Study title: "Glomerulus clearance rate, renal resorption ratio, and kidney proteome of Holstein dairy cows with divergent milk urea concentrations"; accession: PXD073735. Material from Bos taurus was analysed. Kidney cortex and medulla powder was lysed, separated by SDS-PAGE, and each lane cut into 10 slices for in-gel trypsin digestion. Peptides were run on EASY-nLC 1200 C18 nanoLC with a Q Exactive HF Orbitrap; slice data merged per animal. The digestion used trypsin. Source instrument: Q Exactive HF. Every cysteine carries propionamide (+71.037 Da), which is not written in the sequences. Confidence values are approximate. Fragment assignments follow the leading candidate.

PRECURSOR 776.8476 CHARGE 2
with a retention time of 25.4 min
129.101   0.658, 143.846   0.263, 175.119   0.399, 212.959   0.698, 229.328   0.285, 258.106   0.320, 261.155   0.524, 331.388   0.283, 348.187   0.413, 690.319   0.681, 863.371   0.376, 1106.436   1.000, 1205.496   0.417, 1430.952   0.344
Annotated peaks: [(261.155, "y2"), (348.187, "y3"), (863.371, "y8"), (690.319, "b6"), (1106.436, "b10"), (1205.496, "b11"), (129.101, "y1-H2O")]
Best candidate: RSSPFDGDEDVSNK
Assignment confidence: 90%
PTMs: none; Molecular formula: C63H97N19O27; Calculated monoisotopic mass: 1551.6801 Da; Precursor mass error: +0.3 ppm; Share of listed intensity explained: 61%; Species: Bos taurus; Order taken from the database: R1-D6, G7-D10, N13-K14